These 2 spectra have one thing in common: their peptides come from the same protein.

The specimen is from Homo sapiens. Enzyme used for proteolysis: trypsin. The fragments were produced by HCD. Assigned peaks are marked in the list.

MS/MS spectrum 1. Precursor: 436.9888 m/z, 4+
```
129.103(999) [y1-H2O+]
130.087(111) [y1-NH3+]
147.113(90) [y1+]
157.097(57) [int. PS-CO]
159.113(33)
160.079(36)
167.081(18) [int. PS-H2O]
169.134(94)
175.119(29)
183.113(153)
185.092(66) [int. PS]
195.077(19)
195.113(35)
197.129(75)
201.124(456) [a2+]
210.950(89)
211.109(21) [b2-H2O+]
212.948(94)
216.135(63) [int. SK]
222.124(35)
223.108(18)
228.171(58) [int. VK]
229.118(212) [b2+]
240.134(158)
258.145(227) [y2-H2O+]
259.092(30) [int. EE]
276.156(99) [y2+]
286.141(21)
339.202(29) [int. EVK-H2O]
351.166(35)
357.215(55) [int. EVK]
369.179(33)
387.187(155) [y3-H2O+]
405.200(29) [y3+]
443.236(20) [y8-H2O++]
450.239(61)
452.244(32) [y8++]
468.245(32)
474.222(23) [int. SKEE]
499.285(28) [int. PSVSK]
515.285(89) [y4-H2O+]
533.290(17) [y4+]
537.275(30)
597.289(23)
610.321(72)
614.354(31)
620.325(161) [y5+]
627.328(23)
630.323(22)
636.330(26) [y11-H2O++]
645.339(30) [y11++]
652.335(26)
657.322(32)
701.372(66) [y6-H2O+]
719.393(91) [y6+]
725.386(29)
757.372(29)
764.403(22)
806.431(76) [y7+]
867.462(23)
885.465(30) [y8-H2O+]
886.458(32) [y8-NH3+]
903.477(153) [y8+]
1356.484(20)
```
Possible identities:
- VEVKEEKPSVSKEEK, secure, 99%

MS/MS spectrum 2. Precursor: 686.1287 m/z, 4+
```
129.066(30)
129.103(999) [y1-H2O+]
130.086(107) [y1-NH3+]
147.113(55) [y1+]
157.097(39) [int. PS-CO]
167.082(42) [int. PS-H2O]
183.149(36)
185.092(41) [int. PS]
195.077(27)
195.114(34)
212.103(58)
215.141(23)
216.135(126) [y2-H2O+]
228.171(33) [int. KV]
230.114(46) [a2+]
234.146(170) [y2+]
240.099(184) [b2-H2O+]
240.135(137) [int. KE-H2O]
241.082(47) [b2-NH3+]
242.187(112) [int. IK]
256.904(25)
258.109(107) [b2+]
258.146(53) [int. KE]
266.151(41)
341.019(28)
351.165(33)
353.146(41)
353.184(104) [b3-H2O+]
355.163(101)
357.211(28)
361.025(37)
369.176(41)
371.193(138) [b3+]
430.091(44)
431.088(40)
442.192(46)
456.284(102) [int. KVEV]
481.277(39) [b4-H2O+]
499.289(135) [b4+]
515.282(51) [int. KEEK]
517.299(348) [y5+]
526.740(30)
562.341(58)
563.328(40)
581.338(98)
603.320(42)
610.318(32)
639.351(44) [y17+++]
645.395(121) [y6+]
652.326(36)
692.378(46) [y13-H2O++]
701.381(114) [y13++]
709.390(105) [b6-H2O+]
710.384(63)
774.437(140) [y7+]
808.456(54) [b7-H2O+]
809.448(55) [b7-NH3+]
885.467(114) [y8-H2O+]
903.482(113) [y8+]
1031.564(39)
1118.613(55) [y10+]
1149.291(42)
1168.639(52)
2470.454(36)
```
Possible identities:
- QEIKVEVKEEKPSVSKEEKPSVSK, secure, 99%

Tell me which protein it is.
Band 4.1-like protein 2 (EPB41L2, O43491).

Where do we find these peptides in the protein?
QEIKVEVKEEKPSVSKEEKPSVSK (137-160), VEVKEEKPSVSKEEK (141-155).

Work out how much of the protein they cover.
2% (24 of 1005 residues).